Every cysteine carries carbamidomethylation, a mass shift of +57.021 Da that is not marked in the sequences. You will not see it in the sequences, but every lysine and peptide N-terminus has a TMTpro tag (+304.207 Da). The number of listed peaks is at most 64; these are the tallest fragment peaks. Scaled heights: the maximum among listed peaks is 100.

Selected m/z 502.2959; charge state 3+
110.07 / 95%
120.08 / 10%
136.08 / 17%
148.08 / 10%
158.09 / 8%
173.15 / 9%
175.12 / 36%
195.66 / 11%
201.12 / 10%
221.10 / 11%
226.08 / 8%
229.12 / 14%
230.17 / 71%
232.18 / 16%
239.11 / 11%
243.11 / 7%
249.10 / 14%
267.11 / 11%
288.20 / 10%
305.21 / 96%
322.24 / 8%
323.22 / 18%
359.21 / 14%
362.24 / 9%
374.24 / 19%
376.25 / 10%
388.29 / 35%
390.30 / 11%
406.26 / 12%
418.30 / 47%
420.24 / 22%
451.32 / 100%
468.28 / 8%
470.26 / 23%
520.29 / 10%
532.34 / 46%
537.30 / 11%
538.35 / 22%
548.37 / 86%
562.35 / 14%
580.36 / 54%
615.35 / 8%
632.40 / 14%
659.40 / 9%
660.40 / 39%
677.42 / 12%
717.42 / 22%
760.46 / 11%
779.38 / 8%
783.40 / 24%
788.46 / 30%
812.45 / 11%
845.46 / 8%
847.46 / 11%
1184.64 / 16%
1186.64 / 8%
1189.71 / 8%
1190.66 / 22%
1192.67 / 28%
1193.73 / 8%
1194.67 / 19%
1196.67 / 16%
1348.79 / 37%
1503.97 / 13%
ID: LNQQHEK (very high, 99%)
Mass error: +0.3 ppm
Share of listed intensity explained: 41%
Bond coverage: 6 of 6
Observed mass: 1503.866 Da
Stretches of unproven order: none
Explained peaks:
110.07 / 95% imm. H
120.08 / 10% unknown
136.08 / 17% unknown
148.08 / 10% unknown
158.09 / 8% unknown
173.15 / 9% unknown
175.12 / 36% unknown
195.66 / 11% unknown
201.12 / 10% unknown
221.10 / 11% unknown
226.08 / 8% unknown
229.12 / 14% unknown
230.17 / 71% unknown
232.18 / 16% unknown
239.11 / 11% unknown
243.11 / 7% unknown
249.10 / 14% unknown
267.11 / 11% unknown
288.20 / 10% unknown
305.21 / 96% intact tag
322.24 / 8% unknown
323.22 / 18% unknown
359.21 / 14% y3++
362.24 / 9% unknown
374.24 / 19% unknown
376.25 / 10% unknown
388.29 / 35% unknown
390.30 / 11% a1
406.26 / 12% unknown
418.30 / 47% b1
420.24 / 22% unknown
451.32 / 100% y1
468.28 / 8% unknown
470.26 / 23% unknown
520.29 / 10% unknown
532.34 / 46% b2
537.30 / 11% unknown
538.35 / 22% unknown
548.37 / 86% unknown
562.35 / 14% y2-H2O
580.36 / 54% y2
615.35 / 8% unknown
632.40 / 14% a3
659.40 / 9% unknown
660.40 / 39% b3
677.42 / 12% unknown
717.42 / 22% y3
760.46 / 11% a4
779.38 / 8% unknown
783.40 / 24% unknown
788.46 / 30% b4
812.45 / 11% unknown
845.46 / 8% unknown
847.46 / 11% unknown
1184.64 / 16% unknown
1186.64 / 8% unknown
1189.71 / 8% unknown
1190.66 / 22% unknown
1192.67 / 28% unknown
1193.73 / 8% unknown
1194.67 / 19% unknown
1196.67 / 16% unknown
1348.79 / 37% unknown
1503.97 / 13% unknown

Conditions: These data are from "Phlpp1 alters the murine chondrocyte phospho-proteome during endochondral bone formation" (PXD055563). The biological material was derived from Mus musculus. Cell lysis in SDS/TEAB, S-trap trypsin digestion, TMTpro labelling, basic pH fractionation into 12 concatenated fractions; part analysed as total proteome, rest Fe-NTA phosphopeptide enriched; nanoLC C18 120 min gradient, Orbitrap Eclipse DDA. The sample: material: chondrocytes; extract: total protein (unenriched); fraction: 06. Protein digestion was performed with trypsin.